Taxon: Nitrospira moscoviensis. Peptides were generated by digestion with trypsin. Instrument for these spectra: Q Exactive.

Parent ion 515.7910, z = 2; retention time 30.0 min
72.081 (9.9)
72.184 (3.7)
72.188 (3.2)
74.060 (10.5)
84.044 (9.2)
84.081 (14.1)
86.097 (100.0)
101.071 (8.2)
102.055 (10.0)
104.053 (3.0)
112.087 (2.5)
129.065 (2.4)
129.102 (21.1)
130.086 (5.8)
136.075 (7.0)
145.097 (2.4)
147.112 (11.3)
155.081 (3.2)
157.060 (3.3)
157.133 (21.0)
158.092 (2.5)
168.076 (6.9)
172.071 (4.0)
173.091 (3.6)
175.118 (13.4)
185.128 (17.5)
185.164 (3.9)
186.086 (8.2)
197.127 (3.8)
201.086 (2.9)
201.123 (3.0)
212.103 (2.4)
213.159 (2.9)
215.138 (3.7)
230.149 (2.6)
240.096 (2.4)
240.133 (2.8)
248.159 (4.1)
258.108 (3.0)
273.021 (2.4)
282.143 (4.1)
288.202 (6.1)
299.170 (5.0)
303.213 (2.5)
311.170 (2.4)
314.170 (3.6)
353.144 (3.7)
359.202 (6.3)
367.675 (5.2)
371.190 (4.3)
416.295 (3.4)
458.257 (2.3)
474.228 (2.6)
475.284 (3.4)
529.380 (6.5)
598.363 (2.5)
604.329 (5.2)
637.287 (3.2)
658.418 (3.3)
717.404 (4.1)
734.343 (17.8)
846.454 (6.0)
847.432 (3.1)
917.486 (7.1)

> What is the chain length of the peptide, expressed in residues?
Peptide length = 9 residues.

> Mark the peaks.
147.112: y1 +K; 248.159: y2 +T; 475.284: y4 +QV; 604.329: y5 +E; 717.404: y6 +I; 846.454: y7 +E; 917.486: y8 +A; 185.128: b2 +IA; 314.170: b3 +E; 129.102: y1-18; 130.086: y1-17; 230.149: y2-18; 458.257: y4-17; 157.133: a2; 173.091: int(AE-28); 201.086: int(AE); 201.123: int(VT); 240.096: int(EQ-18); 258.108: int(EQ); 371.190: int(IEQ); 72.081: Imm-V; 74.060: Imm-T; 84.044: Imm-E-18; 84.081: Imm-K-17; 86.097: Imm-L/I; 101.071: Imm-Q; 102.055: Imm-E

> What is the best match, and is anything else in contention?
IAEIEQVTK
Posterior probability: 0.99
Probably mixed in: QGIPYDSPR (2+), giving 175.118: y1; 186.086: b2; 299.170: b3; 359.202: y3; 474.228: y4; 637.287: y5; 734.343: y6; 847.432: y7